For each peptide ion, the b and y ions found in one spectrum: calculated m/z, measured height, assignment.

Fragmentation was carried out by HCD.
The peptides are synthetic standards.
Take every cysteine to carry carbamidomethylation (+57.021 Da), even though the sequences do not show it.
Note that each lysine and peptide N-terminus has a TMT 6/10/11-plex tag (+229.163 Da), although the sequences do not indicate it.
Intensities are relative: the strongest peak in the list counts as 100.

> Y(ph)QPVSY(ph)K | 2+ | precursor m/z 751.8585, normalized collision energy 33
376.276	34	y1
451.733	2	y5^2
473.200	67	b1
515.762	2	y6^2
601.258	100	b2
619.305	15	y2
698.311	6	b3
706.337	67	y3
797.380	47	b4
805.406	6	y4
884.412	10	b5
902.459	74	y5
1030.517	3	y6
1127.441	3	b6

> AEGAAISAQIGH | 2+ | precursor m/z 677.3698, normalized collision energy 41
156.077	100	y1
213.098	70	y2
301.207	12	b1
326.182	9	y3
430.250	14	b2
487.271	13	b3
558.308	42	b4
629.346	76	b5
742.430	26	b6
829.462	18	b7
900.499	7	b8
1028.557	7	b9

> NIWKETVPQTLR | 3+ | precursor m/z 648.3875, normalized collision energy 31
175.119	59	y1
288.203	4	y2
307.685	3	y5^2
344.213	28	b1
389.251	3	y3
457.297	22	b2
500.821	18	b4^2
517.309	2	y4
565.342	29	b5^2
614.362	46	y5
615.866	47	b6^2
643.377	38	b3
650.893	14	y9^2
665.400	100	b7^2
713.430	10	y6
713.927	2	b8^2
743.933	33	y10^2
777.956	21	b9^2
800.475	19	y11^2
814.478	25	y7
828.480	23	b10^2
885.022	27	b11^2
943.521	13	y8
1129.677	2	b5
1230.725	2	b6
1300.779	2	y9
1329.793	9	b7

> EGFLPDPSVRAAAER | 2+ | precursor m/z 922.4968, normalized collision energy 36
175.119	16	y1
359.213	15	b1
416.234	10	b2
446.236	2	y4
478.767	49	y9^2
517.273	6	y5
563.303	39	b3
584.807	2	y11^2
676.387	38	b4
743.394	9	y14^2
773.440	2	b5
835.441	6	b14^2
888.466	100	b6
956.527	61	y9
1168.607	2	y11